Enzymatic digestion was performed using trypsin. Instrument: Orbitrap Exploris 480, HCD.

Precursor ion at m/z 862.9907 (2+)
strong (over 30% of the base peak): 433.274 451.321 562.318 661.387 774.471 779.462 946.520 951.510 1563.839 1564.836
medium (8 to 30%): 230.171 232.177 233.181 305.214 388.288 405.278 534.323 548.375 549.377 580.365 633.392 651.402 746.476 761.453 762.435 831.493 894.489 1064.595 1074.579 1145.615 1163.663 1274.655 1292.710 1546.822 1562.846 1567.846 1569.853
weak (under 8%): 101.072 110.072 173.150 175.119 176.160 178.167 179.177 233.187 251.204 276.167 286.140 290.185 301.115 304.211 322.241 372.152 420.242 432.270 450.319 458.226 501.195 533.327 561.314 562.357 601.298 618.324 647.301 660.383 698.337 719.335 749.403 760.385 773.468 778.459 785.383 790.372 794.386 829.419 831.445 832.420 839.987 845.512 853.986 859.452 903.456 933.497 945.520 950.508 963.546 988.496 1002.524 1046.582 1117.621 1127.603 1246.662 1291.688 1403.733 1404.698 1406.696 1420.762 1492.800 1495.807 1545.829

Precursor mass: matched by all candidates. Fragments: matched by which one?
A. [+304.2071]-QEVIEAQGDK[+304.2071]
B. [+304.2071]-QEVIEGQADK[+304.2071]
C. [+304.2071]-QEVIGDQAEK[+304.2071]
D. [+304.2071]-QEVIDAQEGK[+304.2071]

Candidate C: [+304.2071]-QEVIGDQAEK[+304.2071].

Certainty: 0.99
Peak assignments:
  451.321 y1
  580.365 y2
  651.402 y3
  779.462 y4
  894.489 y5
  951.510 y6
  1064.595 y7
  1163.663 y8
  1292.710 y9
  433.274 b1
  562.318 b2
  661.387 b3
  774.471 b4
  831.493 b5
  946.520 b6
  1074.579 b7
  1145.615 b8
  1274.655 b9
  562.357 y2-H2O
  761.453 y4-H2O
  762.435 y4-NH3
  933.497 y6-H2O
  1046.582 y7-H2O
  1127.603 b8-H2O
  405.278 a1
  534.323 a2
  633.392 a3
  746.476 a4
  1117.621 a8
  1246.662 a9
  853.986 precursor-H2O^2
  286.140 IGD internal
  301.115 GDQ internal
  372.152 GDQA internal
  101.072 Q immonium
  305.214 intact tag